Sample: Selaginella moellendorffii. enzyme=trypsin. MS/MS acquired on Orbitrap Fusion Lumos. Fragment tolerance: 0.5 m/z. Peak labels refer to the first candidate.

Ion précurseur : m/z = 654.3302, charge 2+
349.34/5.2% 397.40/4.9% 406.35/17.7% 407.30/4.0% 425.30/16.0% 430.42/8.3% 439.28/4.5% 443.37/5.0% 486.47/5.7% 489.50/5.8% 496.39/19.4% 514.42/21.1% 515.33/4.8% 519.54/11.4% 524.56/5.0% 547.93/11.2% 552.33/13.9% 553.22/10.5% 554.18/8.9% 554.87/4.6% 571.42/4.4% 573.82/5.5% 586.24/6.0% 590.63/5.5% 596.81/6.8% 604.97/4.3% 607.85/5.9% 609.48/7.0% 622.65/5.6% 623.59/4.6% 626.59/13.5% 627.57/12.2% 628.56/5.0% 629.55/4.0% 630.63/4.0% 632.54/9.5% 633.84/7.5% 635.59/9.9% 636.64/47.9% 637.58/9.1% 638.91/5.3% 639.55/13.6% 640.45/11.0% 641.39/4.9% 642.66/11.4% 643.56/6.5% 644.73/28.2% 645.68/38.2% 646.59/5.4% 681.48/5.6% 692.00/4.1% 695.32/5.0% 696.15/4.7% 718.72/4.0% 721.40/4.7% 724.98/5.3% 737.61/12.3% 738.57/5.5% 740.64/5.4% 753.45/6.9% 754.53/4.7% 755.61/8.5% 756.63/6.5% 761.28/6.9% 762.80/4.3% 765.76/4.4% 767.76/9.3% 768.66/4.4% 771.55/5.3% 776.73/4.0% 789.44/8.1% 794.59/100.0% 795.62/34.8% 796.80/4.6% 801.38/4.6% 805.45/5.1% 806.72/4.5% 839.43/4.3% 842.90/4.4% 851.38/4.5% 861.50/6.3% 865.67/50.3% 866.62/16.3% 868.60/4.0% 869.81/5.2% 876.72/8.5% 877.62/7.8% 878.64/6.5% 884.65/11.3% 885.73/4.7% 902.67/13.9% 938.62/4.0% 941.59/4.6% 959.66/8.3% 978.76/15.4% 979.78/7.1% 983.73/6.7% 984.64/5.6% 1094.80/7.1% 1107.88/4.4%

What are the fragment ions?
349.34 [y3], 406.35 [y4], 407.30 [y4 13C], 443.37 [b4], 486.47 [a5], 496.39 [b5-18], 514.42 [b5], 515.33 [b5 13C], 519.54 [y5], 571.42 [b6], 632.54 [y6-18], 645.68 [prec-18^2+], 737.61 [y7], 738.57 [y7 13C], 771.55 [b8-18], 789.44 [b8], 794.59 [y8], 795.62 [y8 13C], 865.67 [y9], 866.62 [y9 13C], 884.65 [b9-18], 885.73 [b9-18 13C], 902.67 [b9], 941.59 [b10-18], 959.66 [b10], 978.76 [y10], 979.78 [y10 13C]

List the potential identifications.
EAELAGSMIGTTK (prob. 99%)

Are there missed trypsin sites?
It has none.

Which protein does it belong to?
Adenylosuccinate synthetase, chloroplastic (PURA, D8RGZ6), residues 181 to 193.